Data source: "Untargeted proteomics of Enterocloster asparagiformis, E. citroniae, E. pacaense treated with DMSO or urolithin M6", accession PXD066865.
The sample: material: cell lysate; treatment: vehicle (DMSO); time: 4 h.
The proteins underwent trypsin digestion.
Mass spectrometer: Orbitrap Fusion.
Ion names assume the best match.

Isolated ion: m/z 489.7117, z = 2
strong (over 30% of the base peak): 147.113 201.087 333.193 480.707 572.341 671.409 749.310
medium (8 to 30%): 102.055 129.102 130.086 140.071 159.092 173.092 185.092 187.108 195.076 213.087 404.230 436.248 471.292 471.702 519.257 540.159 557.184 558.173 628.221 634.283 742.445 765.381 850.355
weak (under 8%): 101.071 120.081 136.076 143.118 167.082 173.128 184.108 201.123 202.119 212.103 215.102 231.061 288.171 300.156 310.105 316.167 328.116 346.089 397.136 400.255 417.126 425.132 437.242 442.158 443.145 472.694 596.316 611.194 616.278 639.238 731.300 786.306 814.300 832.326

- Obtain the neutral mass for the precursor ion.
  977.409 Da, the result of (m/z minus 1.00728) times 2.

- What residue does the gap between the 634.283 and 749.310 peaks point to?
  gap=115.027; residue=aspartate (D); residue mass=115.027

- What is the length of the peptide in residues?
  8 residues.

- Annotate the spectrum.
  147.113 y1 +K; 333.193 y2 +W; 404.230 y3 +A; 519.257 y4 +D; 634.283 y5 +D; 749.310 y6 +D; 850.355 y7 +T; 129.102 y1-H2O; 130.086 y1-NH3; 316.167 y2-NH3; 616.278 y5-H2O; 731.300 y6-H2O; 212.103 b2-H2O; 213.087 b2-NH3; 328.116 b3-NH3; 442.158 b4-H2O; 443.145 b4-NH3; 557.184 b5-H2O; 558.173 b5-NH3; 628.221 b6-H2O; 814.300 b7-H2O; 101.071 a1; 202.119 a2; 480.707 p-H2O^2+; 231.061 int. DD; 346.089 int. DDD; 417.126 int. DDDA; 159.092 immonium W

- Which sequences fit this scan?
  QTDDDAWK, probability 99%

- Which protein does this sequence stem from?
  Cell wall-binding repeat protein (CLOSTASPAR_06707, C0DBQ0, [Clostridium] asparagiforme), residues 162 to 169 (other genes whose proteins hold it: 1).

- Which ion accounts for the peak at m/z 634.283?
  m/z: 634.283 | Ion: y5 | Description: the last 5 residues (DDAWK), charge 1+

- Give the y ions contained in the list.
  y1, y2, y3, y4, y5, y6 and y7.

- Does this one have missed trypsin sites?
  There are none.